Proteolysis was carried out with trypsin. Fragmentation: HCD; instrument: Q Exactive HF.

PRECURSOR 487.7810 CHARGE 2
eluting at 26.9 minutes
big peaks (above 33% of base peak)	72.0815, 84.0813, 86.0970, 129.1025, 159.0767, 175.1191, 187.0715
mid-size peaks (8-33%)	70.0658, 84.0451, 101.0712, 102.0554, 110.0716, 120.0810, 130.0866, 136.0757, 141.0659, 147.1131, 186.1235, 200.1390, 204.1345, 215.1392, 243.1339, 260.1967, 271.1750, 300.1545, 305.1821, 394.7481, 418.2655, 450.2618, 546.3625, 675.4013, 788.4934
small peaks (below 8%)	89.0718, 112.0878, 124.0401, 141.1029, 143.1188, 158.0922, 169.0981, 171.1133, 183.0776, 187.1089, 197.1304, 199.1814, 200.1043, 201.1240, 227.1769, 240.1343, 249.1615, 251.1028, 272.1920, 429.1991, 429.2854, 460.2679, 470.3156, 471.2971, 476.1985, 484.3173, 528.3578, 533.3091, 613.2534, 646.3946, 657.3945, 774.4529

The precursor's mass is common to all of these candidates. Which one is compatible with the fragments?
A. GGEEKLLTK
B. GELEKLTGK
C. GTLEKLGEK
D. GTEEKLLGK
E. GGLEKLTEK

Chosen: B (GELEKLTGK). Matched b and y ions per candidate: 1 for A, 11 for B, 2 for C, 3 for D and 1 for E.

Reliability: near certain, 99%
Ions assigned: 147.11 = y1, 204.13 = y2, 305.18 = y3, 418.27 = y4, 546.36 = y5, 675.40 = y6, 788.49 = y7, 394.75 = y7²⁺, 187.07 = b2, 300.15 = b3, 429.20 = b4, 129.10 = y1-H2O, 130.09 = y1-NH3, 186.12 = y2-H2O, 187.11 = y2-NH3, 201.12 = y4-NH3²⁺, 657.39 = y6-H2O, 450.26 = y8-H2O²⁺, 159.08 = a2, 197.13 = int LT-H2O, 215.14 = int LT, 243.13 = int EL, 484.32 = int LEKL, 84.05 = immonium E-H2O, 84.08 = immonium K-NH3, 86.10 = immonium L/I, 102.06 = immonium E